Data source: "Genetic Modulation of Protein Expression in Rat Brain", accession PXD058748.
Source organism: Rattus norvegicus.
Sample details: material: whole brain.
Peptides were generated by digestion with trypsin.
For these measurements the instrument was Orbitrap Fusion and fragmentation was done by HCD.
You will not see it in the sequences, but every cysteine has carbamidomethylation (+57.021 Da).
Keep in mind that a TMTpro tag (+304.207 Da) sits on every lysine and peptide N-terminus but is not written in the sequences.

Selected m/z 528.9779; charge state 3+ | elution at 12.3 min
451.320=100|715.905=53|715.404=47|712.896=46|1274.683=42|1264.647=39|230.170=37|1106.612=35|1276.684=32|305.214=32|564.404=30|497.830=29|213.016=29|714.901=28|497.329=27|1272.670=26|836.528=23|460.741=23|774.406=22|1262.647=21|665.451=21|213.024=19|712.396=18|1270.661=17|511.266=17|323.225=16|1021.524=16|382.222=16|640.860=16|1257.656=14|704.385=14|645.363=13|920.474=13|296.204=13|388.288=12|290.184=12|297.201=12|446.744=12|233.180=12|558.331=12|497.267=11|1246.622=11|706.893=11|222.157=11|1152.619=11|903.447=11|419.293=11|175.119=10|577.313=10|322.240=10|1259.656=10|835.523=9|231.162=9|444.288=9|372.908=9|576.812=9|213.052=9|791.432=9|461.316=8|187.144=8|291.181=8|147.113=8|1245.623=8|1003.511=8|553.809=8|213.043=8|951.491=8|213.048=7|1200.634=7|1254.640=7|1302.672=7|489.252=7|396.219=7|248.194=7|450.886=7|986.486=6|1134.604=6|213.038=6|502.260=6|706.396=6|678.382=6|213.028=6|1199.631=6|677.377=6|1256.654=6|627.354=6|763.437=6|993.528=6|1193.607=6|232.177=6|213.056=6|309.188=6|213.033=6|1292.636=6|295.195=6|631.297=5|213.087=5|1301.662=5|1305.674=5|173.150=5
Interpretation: RNSEETLK
ID confidence: 95%
Could also be: none
Elemental formula: C55[13C]14H119N15[15N]4O22
Calculated mass: 1583.9128 Da
Matched intensity: 28%
Observed mass: 1583.912 Da
Labelled peaks:
* 451.320 = y1
* 564.404 = y2
* 665.451 = y3
* 461.316 = b1
* 231.162 = b1 2+
* 791.432 = b4
* 396.219 = b4 2+
* 920.474 = b5
* 460.741 = b5 2+
* 1021.524 = b6
* 511.266 = b6 2+
* 1134.604 = b7
* 553.809 = y7-H2O 2+
* 558.331 = b2-NH3
* 645.363 = b3-NH3
* 774.406 = b4-NH3
* 903.447 = b5-NH3
* 1003.511 = b6-H2O
* 502.260 = b6-H2O 2+
* 763.437 = a4
* 993.528 = a6
* 1106.612 = a7
* 305.214 = cleaved tag